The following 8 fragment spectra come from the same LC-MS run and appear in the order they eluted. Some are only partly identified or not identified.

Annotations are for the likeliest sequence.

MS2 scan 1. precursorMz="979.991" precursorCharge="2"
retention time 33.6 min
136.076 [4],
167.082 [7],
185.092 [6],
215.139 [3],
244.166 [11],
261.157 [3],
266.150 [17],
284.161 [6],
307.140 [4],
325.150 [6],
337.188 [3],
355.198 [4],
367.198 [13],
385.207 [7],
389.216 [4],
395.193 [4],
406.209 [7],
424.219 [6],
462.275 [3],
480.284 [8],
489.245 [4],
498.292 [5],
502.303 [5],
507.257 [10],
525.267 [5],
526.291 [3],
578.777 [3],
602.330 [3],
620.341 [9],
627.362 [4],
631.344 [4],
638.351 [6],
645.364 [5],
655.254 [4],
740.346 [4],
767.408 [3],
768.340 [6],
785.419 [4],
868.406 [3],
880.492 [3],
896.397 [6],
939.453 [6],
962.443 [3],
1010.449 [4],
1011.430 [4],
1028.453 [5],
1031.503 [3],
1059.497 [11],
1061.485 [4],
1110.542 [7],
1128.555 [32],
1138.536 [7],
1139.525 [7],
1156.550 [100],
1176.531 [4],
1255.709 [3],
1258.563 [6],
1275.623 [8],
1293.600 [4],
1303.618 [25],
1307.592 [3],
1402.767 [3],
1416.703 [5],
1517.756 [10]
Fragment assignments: 261.157 = y2 +NK | 389.216 = y4 +GA | 502.303 = y5 +L | 631.344 = y6 +E | 962.443 = y9 +SS(fo)E | 1059.497 = y10 +P | 1156.550 = y11 +P | 578.777 = y11^2+ | 1303.618 = y12 +F | 1416.703 = y13 +L | 1517.756 = y14 +T | 1138.536 = y11-H2O | 1139.525 = y11-NH3 | 325.150 = b4-H2O | 424.219 = b5-H2O | 525.267 = b6-H2O | 638.351 = b7-H2O | 785.419 = b8-H2O | 167.082 = int. PS-H2O | 185.092 = int. PS | 215.139 = int. TL | 266.150 = int. PSV-H2O | 284.161 = int. PSV | 355.198 = int. APSV | 385.207 = int. PSVT | 498.292 = int. PSVTL | 645.364 = int. PSVTLF | 655.254 = int. PPSS(fo)EE
Potential peptides: {"SAPSVTLFPPSS(fo)EELGANK": "85%"}

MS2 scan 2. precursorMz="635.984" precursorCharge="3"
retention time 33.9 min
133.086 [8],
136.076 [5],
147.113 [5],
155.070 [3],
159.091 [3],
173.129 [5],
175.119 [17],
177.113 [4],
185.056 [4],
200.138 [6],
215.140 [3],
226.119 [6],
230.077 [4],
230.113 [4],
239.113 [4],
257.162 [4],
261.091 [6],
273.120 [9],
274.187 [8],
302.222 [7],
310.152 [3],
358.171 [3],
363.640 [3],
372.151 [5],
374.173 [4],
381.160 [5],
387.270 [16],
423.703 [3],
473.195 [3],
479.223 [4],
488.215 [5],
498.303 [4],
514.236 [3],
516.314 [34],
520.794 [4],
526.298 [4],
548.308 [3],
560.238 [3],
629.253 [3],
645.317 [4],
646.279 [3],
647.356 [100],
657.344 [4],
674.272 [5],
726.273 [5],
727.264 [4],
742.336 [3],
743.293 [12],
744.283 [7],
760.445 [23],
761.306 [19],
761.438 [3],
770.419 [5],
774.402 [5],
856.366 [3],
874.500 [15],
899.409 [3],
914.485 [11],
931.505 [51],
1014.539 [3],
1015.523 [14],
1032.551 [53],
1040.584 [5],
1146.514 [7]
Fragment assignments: 175.119 = y1 +R | 274.187 = y2 +V | 387.270 = y3 +I | 516.314 = y4 +E | 647.356 = y5 +M | 760.445 = y6 +I | 931.505 = y8 +GN | 1032.551 = y9 +T | 230.077 = b2 +NN(deam) | 358.171 = b3 +K | 473.195 = b4 +D | 560.238 = b5 +S | 674.272 = b6 +N | 761.306 = b7 +S | 381.160 = b7^2+ | 488.215 = b9^2+ +LT | 1146.514 = b11 +GN | 257.162 = y2-NH3 | 498.303 = y4-H2O | 914.485 = y8-NH3 | 1014.539 = y9-H2O | 1015.523 = y9-NH3 | 743.293 = b7-H2O | 744.283 = b7-NH3 | 372.151 = b7-H2O^2+ | 856.366 = b8-H2O | 479.223 = b9-H2O^2+ | 646.279 = a6 | 215.140 = int. LT | 261.091 = int. ME | 273.120 = int. TGN | 374.173 = int. IME
Potential peptides: {"NN(deam)KDSNSLTGNIMEIVR": "55%", "N(deam)NKDSNSLTGNIMEIVR": "45%"}
Positional isomers that this scan does not fully resolve.

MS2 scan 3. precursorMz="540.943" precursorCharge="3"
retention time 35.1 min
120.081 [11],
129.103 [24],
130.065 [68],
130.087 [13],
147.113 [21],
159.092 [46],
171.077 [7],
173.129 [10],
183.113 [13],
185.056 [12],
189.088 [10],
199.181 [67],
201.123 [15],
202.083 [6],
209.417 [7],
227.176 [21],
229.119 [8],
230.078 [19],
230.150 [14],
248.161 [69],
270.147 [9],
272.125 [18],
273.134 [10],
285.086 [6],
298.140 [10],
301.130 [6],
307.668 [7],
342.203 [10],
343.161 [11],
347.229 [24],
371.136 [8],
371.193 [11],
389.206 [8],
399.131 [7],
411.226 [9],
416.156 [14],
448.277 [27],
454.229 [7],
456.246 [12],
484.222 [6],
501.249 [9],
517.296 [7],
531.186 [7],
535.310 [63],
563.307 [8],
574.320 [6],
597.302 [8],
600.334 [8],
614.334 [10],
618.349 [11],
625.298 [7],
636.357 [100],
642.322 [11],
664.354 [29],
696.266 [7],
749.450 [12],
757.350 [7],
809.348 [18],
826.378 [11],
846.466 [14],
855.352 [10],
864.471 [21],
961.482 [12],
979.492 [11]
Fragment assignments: 147.113 = y1 +K | 248.161 = y2 +T | 347.229 = y3 +V | 448.277 = y4 +T | 535.310 = y5 +S | 636.357 = y6 +T | 864.471 = y8 +S(fo)L | 979.492 = y9 +D | 227.176 = b2 +LL | 342.203 = b3 +D | 456.246 = b4 +N | 642.322 = b5 +W | 757.350 = b6 +D | 129.103 = y1-H2O | 130.087 = y1-NH3 | 230.150 = y2-H2O | 517.296 = y5-H2O | 618.349 = y6-H2O | 846.466 = y8-H2O | 961.482 = y9-H2O | 625.298 = b5-NH3 | 855.352 = b7-NH3 | 199.181 = a2 | 614.334 = a5 | 171.077 = int. TS-H2O | 173.129 = int. TV-CO | 183.113 = int. TV-H2O | 189.088 = int. TS | 201.123 = int. TV | 202.083 = int. DN-CO | 229.119 = int. LD | 230.078 = int. DN | 273.134 = int. NW-CO | 301.130 = int. NW | 343.161 = int. LDN | 389.206 = int. TSTV | 416.156 = int. DNW | 531.186 = int. DNWD | 159.092 = immonium W
Potential peptides: {"LLDNWDS(fo)LTSTVTK": "90%"}

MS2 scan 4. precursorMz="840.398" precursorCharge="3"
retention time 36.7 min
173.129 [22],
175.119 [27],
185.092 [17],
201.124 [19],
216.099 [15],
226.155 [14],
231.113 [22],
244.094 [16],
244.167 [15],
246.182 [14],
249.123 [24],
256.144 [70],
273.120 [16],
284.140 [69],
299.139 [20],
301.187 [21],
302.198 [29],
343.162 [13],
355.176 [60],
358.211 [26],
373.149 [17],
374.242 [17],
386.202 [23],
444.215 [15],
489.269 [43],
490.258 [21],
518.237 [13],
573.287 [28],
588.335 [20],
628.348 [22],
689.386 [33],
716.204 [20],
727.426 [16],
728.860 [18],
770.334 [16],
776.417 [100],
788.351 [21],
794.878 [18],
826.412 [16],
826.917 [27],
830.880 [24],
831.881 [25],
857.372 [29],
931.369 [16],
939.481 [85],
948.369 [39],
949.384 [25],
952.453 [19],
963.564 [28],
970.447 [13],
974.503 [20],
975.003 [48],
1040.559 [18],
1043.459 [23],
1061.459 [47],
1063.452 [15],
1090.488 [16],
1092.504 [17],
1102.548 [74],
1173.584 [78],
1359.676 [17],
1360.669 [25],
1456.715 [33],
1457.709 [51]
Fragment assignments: 246.182 = y2 +VK | 374.242 = y3 +Q | 489.269 = y4 +D | 588.335 = y5 +V | 689.386 = y6 +T | 776.417 = y7 +S | 939.481 = y8 +Y | 1102.548 = y9 +Y | 1173.584 = y10 +A | 1359.676 = y11 +W | 1456.715 = y12 +P | 728.860 = y12^2+ | 216.099 = b3 +SGA | 273.120 = b4 +G | 386.202 = b5 +I | 788.351 = b9 | 948.369 = b10 +C(cam) | 1061.459 = b11 +I | 770.334 = b9-H2O | 1043.459 = b11-H2O | 358.211 = a5 | 173.129 = int. TV-CO | 201.124 = int. TV | 244.094 = int. DQ | 256.144 = int. PW-CO | 284.140 = int. PW | 343.162 = int. VDQ | 355.176 = int. PWA | 1360.669 = y11 isotope | 1457.709 = y12 isotope
Potential peptides: {"SGAGIEDSAC(cam)IPWAYYSTVDQVK at M+2": "99%"}

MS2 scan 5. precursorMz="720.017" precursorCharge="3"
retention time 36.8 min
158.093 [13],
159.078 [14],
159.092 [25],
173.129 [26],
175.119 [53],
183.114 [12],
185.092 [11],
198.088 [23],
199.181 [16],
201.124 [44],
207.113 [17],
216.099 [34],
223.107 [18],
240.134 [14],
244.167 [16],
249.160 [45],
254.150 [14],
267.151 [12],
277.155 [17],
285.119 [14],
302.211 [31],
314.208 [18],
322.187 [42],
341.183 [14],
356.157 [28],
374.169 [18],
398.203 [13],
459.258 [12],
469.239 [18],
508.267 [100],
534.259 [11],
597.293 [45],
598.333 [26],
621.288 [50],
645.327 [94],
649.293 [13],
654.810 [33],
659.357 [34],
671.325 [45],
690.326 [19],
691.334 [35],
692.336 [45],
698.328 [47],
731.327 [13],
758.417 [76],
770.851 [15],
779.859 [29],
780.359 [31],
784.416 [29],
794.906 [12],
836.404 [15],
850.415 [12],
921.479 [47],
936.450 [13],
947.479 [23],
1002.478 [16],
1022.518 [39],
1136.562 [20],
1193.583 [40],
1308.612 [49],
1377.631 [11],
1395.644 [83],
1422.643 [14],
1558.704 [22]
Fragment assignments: 175.119 = y1 +R | 322.187 = y2 +F | 508.267 = y3 +W | 671.325 = y4 +Y | 784.416 = y5 +L | 947.479 = y6 +Y | 1558.704 = y12 | 779.859 = y12^2+ | 836.404 = y13^2+ +L | 936.450 = y15^2+ +SL | 159.078 = b2 +AS | 374.169 = b4 +QS | 158.093 = y1-NH3 | 770.851 = y12-H2O^2+ | 356.157 = b4-H2O | 469.239 = b5-H2O | 314.208 = int. SLL | 159.092 = immonium W | 780.359 = y12^2+ isotope
Potential peptides: {"ASQSLLHSN(deam)GNTYLYWFR": "75%", "ASQSLLHSNGN(deam)TYLYWFR": "15%"}
Positional isomers that this scan does not fully resolve.

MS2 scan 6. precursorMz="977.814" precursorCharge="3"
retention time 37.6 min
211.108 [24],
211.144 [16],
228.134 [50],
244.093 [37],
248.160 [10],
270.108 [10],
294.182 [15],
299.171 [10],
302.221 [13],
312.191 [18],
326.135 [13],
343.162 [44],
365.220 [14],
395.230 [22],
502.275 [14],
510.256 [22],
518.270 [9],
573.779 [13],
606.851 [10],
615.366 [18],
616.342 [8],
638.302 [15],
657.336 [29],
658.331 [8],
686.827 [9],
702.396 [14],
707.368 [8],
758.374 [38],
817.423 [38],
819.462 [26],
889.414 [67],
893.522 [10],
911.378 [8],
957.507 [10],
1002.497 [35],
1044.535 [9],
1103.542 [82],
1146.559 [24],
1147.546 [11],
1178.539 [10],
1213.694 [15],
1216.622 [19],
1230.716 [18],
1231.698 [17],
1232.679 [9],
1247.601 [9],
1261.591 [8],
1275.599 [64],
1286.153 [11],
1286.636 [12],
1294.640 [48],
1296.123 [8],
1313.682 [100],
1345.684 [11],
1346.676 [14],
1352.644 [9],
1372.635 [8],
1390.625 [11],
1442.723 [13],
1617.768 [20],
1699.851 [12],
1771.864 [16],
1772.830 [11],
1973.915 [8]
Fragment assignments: 248.160 = y2 +TK | 395.230 = y3 +F | 510.256 = y4 +D | 758.374 = y6 +TF | 889.414 = y7 +M | 1002.497 = y8 +I | 1103.542 = y9 +T | 1216.622 = y10 +I | 1313.682 = y11 +P | 1442.723 = y12 +E | 1771.864 = y16 | 1973.915 = y18 +SN(deam) | 1294.640 = y24^2+ | 228.134 = b2 +VQ | 343.162 = b3 +D | 707.368 = b7 | 957.507 = b9 +HL | 1044.535 = b10 +S | 1617.768 = b16 | 211.108 = b2-NH3 | 326.135 = b3-NH3 | 211.144 = int. PI | 244.093 = int. QD | 294.182 = int. PIT-H2O | 312.191 = int. PIT | 365.220 = int. PPAV | 502.275 = int. PPAVH | 615.366 = int. PPAVHL
Potential peptides: {"VQDPPAVHLSN(deam)GSGQEPITIMTFDFTK at M+1": "85%"}

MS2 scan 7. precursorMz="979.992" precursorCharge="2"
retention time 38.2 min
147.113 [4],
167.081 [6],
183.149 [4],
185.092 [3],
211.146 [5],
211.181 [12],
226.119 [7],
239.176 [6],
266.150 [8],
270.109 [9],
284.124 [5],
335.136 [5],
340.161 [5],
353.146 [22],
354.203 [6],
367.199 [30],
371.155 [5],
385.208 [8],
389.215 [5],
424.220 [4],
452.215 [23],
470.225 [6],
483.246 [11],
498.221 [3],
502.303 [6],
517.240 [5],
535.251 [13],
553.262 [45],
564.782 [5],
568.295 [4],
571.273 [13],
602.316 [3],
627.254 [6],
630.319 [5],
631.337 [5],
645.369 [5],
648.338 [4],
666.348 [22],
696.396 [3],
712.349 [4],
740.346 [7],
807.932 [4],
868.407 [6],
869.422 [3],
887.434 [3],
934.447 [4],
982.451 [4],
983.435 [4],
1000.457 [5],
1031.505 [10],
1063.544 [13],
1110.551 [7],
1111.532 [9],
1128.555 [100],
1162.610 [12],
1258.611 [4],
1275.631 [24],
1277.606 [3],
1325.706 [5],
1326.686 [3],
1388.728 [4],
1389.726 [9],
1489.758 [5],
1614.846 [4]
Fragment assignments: 147.113 = y1 +K | 389.215 = y4 +GAN | 502.303 = y5 +L | 631.337 = y6 +E | 934.447 = y9 +SSE | 1031.505 = y10 +P | 1128.555 = y11 +P | 564.782 = y11^2+ | 1275.631 = y12 +F | 1489.758 = y14 +TL | 284.124 = b3 +(fo)-SAP | 371.155 = b4 +S | 470.225 = b5 +V | 571.273 = b6 +T | 1110.551 = y11-H2O | 1111.532 = y11-NH3 | 1258.611 = y12-NH3 | 353.146 = b4-H2O | 452.215 = b5-H2O | 553.262 = b6-H2O | 666.348 = b7-H2O | 167.081 = int. PS-H2O | 185.092 = int. PS | 385.208 = int. PSVT | 498.221 = int. PPSSE
Potential peptides: {"(fo)-SAPSVTLFPPSSEELGANK": "80%", "S(fo)APSVTLFPPSSEELGANK": "10%"}
Positional isomers that this scan does not fully resolve.

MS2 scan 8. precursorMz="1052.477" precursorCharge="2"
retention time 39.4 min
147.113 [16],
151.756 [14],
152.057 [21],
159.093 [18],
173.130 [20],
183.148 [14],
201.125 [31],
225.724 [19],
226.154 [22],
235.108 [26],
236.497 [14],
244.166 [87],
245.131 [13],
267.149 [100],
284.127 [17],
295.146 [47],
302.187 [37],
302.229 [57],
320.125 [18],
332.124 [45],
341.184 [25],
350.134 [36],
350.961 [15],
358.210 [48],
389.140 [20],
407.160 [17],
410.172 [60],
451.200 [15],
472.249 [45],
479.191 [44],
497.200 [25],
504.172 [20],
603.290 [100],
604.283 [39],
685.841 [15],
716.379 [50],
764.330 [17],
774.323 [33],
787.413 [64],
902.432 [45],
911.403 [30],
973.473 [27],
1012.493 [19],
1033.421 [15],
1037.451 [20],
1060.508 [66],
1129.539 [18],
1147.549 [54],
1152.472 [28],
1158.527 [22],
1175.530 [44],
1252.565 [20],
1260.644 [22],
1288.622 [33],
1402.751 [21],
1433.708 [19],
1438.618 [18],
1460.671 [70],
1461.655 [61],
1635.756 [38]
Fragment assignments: 147.113 = y1 +K | 244.166 = y2 +P | 358.210 = y3 +N | 472.249 = y4 +N | 603.290 = y5 +M | 716.379 = y6 +I | 787.413 = y7 +A | 902.432 = y8 +D | 973.473 = y9 +A | 1060.508 = y10 +S | 1175.530 = y11 +S(fo) | 1288.622 = y12 +L | 1460.671 = y14 +GD | 295.146 = b2 +FF | 410.172 = b3 +D | 497.200 = b4 +S | 226.154 = y2-H2O | 341.184 = y3-NH3 | 1158.527 = y11-NH3 | 479.191 = b4-H2O | 911.403 = b8-H2O | 267.149 = a2 | 235.108 = int. SF | 245.131 = int. IM | 320.125 = int. FGD | 332.124 = int. FDS-H2O | 350.134 = int. FDS
Potential peptides: {"FFDSFGDLS(fo)SADAIMNNPK": "85%"}

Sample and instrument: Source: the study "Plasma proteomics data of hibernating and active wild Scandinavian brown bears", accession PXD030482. The sample derives from Ursus arctos arctos. Conditions of this sample: material: blood plasma (EDTA); extract: 50K MWCO filter permeate. For digestion, trypsin was used. Acquired on Q Exactive HF with HCD.